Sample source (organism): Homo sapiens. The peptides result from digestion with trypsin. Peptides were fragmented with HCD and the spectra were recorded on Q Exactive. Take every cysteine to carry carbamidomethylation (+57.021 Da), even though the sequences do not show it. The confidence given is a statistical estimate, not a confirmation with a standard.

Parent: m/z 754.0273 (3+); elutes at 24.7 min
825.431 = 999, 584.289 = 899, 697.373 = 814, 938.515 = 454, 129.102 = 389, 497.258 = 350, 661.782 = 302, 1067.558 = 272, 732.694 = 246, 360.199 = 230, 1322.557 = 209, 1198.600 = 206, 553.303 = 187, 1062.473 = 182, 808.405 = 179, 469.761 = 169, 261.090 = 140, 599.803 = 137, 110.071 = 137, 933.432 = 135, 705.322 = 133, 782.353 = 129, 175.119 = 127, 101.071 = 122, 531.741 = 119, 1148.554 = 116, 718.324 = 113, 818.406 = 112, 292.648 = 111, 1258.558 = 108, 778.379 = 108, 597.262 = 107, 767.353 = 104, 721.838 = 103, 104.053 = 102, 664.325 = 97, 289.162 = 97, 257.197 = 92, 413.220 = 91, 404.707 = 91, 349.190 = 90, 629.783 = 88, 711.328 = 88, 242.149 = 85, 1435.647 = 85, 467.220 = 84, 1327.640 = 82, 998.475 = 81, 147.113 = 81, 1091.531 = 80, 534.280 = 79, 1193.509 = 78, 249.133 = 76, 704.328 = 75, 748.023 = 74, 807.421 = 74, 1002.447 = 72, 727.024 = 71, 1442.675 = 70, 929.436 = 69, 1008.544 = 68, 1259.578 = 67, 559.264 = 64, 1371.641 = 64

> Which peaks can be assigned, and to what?
175.119 y1; 289.162 y2; 360.199 y3; 497.258 y4; 249.133 y4(2+); 584.289 y5; 292.648 y5(2+); 697.373 y6; 349.190 y6(2+); 825.431 y7; 413.220 y7(2+); 938.515 y8; 469.761 y8(2+); 1067.558 y9; 534.280 y9(2+); 1198.600 y10; 599.803 y10(2+); 1327.640 y11; 664.325 y11(2+); 1442.675 y12; 721.838 y12(2+); 778.379 y13(2+); 1002.447 y17(2+); 711.328 y18(3+); 257.197 b2; 129.102 b2(2+); 705.322 b6; 818.406 b7; 933.432 b8; 467.220 b8(2+); 1062.473 b9; 531.741 b9(2+); 1193.509 b10; 597.262 b10(2+); 1322.557 b11; 661.782 b11(2+); 1435.647 b12; 718.324 b12(2+); 782.353 b13(2+); 807.421 y7-H2O; 808.405 y7-NH3; 404.707 y7-NH3(2+); 998.475 b9-CH4SO; 1258.558 b11-CH4SO; 1371.641 b12-CH4SO; 732.694 precursor-CH4SO(3+); 748.023 precursor-H2O(3+); 242.149 int IQ; 261.090 int EM; 101.071 immonium Q; 104.053 immonium M; 110.071 immonium H

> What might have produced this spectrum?
1) KKM(+15.99)EGDLN(+0.98)EMEIQLSHANR: 99%